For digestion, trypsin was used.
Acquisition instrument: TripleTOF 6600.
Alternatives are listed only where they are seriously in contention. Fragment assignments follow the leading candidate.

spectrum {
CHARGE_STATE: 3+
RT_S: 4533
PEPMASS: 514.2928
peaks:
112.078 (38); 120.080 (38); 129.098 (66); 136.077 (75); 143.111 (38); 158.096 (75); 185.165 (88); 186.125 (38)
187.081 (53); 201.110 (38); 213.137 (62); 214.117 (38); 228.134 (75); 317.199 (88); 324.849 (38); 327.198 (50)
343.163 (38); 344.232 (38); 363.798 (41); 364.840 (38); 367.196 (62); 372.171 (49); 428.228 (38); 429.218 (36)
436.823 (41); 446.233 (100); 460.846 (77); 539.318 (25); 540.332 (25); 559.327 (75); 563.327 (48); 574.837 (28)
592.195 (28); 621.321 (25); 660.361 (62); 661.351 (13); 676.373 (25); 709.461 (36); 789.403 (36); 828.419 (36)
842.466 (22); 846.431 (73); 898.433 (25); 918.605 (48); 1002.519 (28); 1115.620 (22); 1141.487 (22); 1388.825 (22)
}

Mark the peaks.
m/z 317.199: y3
m/z 446.233: y4
m/z 559.327: y5
m/z 660.361: y6
m/z 789.403: y7
m/z 846.431: y8
m/z 1002.519: y10
m/z 1115.620: y11
m/z 327.198: b3
m/z 428.228: y4-H2O
m/z 828.419: y8-H2O
m/z 185.165: a2
m/z 214.117: internal GVG
m/z 343.163: internal GVGE

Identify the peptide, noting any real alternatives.
- VLNVIGVGETLEAAR (confidence 98%)

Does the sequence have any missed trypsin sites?
Zero.